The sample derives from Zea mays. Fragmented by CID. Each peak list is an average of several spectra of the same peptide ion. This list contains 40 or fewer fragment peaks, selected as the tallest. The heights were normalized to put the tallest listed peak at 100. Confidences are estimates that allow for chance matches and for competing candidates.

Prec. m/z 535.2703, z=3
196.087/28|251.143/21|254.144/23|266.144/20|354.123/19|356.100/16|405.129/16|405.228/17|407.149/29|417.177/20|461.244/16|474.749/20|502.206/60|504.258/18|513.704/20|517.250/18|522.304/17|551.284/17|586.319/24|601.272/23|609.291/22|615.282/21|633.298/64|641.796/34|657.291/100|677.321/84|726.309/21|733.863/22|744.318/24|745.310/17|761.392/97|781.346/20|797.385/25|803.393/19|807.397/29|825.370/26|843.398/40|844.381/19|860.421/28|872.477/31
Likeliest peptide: HLAGYDSVKEEDLK
ID confidence: 99%
Close rivals: n/a
PTMs: none
Chemical formula: C70H110N18O25
Monoisotopic mass: 1602.7890 Da
Intensity explained: 57%
Annotation:
y4: 504.258
y5 +E: 633.298
y6 +K: 761.392
y11(2+): 641.796
y12(2+) +A: 677.321
y13(2+) +L: 733.863
b2 +HL: 251.143
b6: 657.291
b7 +S: 744.318
b8 +V: 843.398
b11(2+) +KEE: 615.282
b7-18: 726.309
b8-18: 825.370
AGYD internal: 407.149
KEED internal: 502.206
b7+i: 745.310